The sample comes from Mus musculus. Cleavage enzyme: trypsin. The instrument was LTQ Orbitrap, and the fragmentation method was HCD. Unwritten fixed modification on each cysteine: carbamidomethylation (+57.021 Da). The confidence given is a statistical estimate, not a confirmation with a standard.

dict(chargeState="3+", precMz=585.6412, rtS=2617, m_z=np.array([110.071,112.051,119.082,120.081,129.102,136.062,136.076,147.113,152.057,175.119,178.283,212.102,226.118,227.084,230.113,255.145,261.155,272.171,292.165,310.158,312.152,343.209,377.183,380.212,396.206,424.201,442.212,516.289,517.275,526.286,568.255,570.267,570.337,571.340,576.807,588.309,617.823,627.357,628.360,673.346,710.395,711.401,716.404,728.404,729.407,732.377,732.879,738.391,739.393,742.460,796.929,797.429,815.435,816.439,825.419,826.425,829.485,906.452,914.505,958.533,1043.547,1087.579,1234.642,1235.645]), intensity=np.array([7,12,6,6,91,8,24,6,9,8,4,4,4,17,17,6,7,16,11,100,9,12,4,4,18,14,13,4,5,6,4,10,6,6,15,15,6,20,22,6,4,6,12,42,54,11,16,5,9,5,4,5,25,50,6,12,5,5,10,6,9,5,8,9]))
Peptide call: YKTQFEELKAQQNK (high, 90%)
Mods: none; Mass error: +1.1 ppm; Share of listed intensity explained: 28%; Cleavages seen: 10 of 13; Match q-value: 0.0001; Protein match: Nucleoprotein TPR (Tpr, F6ZDS4); Organism: Mus musculus; Observed mass: 1753.902 Da; Order taken from the database: Y1-K2, T3-Q4
Fragment ions: 120.081 = Imm-F, 129.102 = y1-H2O, 136.076 = Imm-Y, 147.113 = y1, 261.155 = y2, 292.165 = b2, 517.275 = y4, 588.309 = y5, 617.823 = y10++, 673.346 = y11-NH3++, 716.404 = y6, 732.377 = y12++, 732.879 = y12++ isotope, 829.485 = y7, 958.533 = y8, 1087.579 = y9, 1234.642 = y10, 1235.645 = y10 isotope